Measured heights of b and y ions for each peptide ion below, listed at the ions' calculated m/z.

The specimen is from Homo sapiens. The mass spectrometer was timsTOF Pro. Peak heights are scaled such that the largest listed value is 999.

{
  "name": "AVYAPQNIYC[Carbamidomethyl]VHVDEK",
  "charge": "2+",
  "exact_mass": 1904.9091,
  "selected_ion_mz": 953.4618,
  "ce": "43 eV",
  "peaks": [[334.1761,999,"b3"],[405.2133,947,"b4"],[490.2508,652,"y4"],[502.2660,834,"b5"],[627.3097,678,"y5"],[630.3246,808,"b6"],[857.4516,678,"b8"],[886.4088,625,"y7"],[1049.4720,374,"y8"],[1501.7104,426,"y12"],[1572.7476,348,"y13"]]
}

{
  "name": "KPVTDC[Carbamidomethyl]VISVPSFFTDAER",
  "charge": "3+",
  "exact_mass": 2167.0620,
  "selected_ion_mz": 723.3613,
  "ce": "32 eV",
  "peaks": [[325.2234,368,"b3"],[351.1680,504,"b6 2+"],[500.7602,618,"b9 2+"],[535.2511,490,"y9 2+"],[541.2980,212,"b5"],[584.7853,584,"y10 2+"],[591.2733,250,"y5"],[642.3369,410,"b12 2+"],[701.3287,528,"b6"],[738.3417,476,"y6"],[800.3971,325,"b7"],[885.4101,288,"y7"],[913.4811,259,"b8"],[972.4421,999,"y8"],[1000.5132,368,"b9"],[1069.4949,848,"y9"],[1099.5817,636,"b10"],[1255.5953,391,"y11"],[1283.6664,170,"b12"],[1430.7349,349,"b13"]]
}

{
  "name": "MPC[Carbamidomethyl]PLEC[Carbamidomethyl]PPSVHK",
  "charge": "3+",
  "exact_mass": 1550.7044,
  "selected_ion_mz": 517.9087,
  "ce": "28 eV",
  "peaks": [[284.1661,630,"y5 2+"],[284.1717,333,"y2"],[389.1312,708,"b3"],[470.2722,473,"y4"],[477.2291,333,"y8 2+"],[486.1839,421,"b4"],[567.3250,437,"y5"],[599.2680,427,"b5"],[662.3129,343,"y11 2+"],[664.3777,718,"y6"],[728.3106,999,"b6"],[824.4083,380,"y7"],[1066.5350,224,"y9"],[1163.5878,453,"y10"]]
}

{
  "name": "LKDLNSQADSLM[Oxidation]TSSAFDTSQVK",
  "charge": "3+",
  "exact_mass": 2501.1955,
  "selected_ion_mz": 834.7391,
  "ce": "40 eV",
  "peaks": [[374.2398,999,"y3"],[461.2718,630,"y4"],[535.2617,785,"y10 2+"],[562.3195,678,"y5"],[584.3402,583,"b5"],[659.3032,410,"y12 2+"],[666.8268,529,"b12 2+"],[671.3723,440,"b6"],[677.3464,523,"y6"],[799.4308,54,"b7"],[824.4149,547,"y7"],[870.4680,155,"b8"],[895.4520,291,"y8"],[982.4840,399,"y9"],[1064.9888,624,"b20 2+"],[1069.5160,392,"y10"],[1072.5270,714,"b10"],[1073.5021,571,"y20 2+"],[1170.5637,363,"y11"],[1185.6110,309,"b11"],[1317.5991,166,"y12"]]
}

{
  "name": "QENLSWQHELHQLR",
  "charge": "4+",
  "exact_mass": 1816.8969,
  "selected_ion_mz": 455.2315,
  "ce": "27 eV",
  "peaks": [[288.2030,817,"y2"],[398.2272,949,"y6 2+"],[466.7567,773,"y7 2+"],[512.2358,358,"b8 2+"],[553.3205,333,"y4"],[666.4045,999,"y5"],[667.3416,685,"y10 2+"],[795.4471,949,"y6"],[886.4053,145,"b7"],[932.5061,490,"y7"],[1333.6760,189,"y10"]]
}

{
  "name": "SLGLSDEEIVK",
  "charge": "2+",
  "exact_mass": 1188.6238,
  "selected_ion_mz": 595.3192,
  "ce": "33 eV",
  "peaks": [[201.1234,322,"b2"],[246.1812,354,"y2"],[258.1448,999,"b3"],[359.2653,677,"y3"],[458.2609,202,"b5"],[488.3079,569,"y4"],[617.3505,609,"y5"],[702.3304,381,"b7"],[732.3774,443,"y6"],[819.4094,815,"y7"],[932.4935,412,"y8"],[989.5150,519,"y9"],[1102.5990,314,"y10"]]
}

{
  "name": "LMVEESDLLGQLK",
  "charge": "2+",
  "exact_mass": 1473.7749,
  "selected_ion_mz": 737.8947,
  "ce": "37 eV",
  "peaks": [[445.2769,999,"y4"],[558.3610,906,"y5"],[671.4451,732,"y6"],[873.5040,859,"y8"],[1087.5339,511,"b10"],[1131.5892,511,"y10"],[1230.6576,801,"y11"]]
}

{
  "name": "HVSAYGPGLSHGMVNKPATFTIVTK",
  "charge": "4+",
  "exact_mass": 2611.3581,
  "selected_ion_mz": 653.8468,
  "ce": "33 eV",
  "peaks": [[237.1346,296,"b2"],[248.1605,527,"y2"],[347.2289,399,"y3"],[395.2037,307,"b4"],[460.3130,315,"y4"],[485.2431,545,"b10 2+"],[489.2870,571,"y9 2+"],[553.7725,282,"b11 2+"],[558.2671,523,"b5"],[582.2833,900,"b12 2+"],[615.2885,187,"b6"],[647.8035,366,"b13 2+"],[697.3377,388,"b14 2+"],[708.4291,260,"y6"],[712.3413,201,"b7"],[725.4103,333,"y13 2+"],[753.9211,505,"y14 2+"],[754.3592,999,"b15 2+"],[769.3628,216,"b8"],[809.4767,575,"y7"],[818.4067,271,"b16 2+"],[865.9666,300,"y16 2+"],[880.5139,252,"y8"],[882.4468,263,"b9"],[922.5085,128,"y17 2+"],[951.0193,355,"y18 2+"],[969.4789,263,"b10"],[977.5666,578,"y9"],[1028.0564,234,"y20 2+"],[1105.6616,212,"y10"],[1109.5881,157,"y21 2+"],[1219.7045,315,"y11"],[1233.6335,278,"b24 2+"],[1393.6681,183,"b14"]]
}

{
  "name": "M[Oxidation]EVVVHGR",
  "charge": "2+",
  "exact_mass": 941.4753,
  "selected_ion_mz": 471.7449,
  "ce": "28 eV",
  "peaks": [[277.0853,978,"b2"],[369.1993,852,"y3"],[468.2677,873,"y4"],[567.3362,736,"y5"],[666.4045,999,"y6"],[795.4471,442,"y7"]]
}

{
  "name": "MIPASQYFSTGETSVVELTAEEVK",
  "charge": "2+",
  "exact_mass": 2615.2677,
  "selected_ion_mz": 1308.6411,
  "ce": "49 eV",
  "peaks": [[575.3035,999,"y5"],[628.3123,483,"b6"],[676.3512,458,"y6"],[789.4352,793,"y7"],[791.3756,490,"b7"],[918.4778,561,"y8"],[938.4440,670,"b8"],[1017.5463,935,"y9"],[1304.6943,374,"y12"]]
}

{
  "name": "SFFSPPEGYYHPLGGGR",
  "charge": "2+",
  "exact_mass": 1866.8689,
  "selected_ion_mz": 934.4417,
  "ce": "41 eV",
  "peaks": [[346.1833,999,"y4"],[556.3202,990,"y6"],[693.3791,816,"y7"],[856.4424,798,"y8"],[1019.5057,422,"y9"],[1076.5272,623,"y10"]]
}

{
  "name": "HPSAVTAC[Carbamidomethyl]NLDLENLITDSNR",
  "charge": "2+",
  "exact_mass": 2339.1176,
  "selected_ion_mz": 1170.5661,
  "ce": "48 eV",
  "peaks": [[376.1939,731,"y3"],[492.2565,694,"b5"],[592.2686,860,"y5"],[593.3042,999,"b6"],[664.3413,925,"b7"],[818.4366,666,"y7"],[1289.6332,564,"y11"]]
}